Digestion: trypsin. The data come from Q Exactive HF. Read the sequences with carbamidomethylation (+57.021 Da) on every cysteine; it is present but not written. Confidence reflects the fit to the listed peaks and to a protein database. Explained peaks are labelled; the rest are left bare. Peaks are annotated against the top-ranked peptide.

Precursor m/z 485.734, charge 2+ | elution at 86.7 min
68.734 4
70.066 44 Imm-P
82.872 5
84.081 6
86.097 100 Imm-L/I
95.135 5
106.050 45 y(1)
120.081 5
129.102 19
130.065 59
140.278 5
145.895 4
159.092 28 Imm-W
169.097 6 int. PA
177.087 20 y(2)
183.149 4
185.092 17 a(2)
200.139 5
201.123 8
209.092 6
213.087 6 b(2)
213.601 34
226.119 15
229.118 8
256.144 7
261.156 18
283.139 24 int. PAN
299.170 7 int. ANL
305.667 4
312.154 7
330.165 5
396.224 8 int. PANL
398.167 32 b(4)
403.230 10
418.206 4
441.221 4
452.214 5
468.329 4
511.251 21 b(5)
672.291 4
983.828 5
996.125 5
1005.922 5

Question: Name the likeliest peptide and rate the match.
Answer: DPANLPWAS
Assignment confidence: near certain

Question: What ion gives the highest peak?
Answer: m/z 86.097 is labelled Imm-L/I, which refers to the immonium ion of leucine or isoleucine.

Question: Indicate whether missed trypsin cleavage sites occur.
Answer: None present.

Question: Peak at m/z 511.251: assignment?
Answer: Ion b(5) is the peak at m/z 511.251: the first 5 residues (DPANL), charge 1+.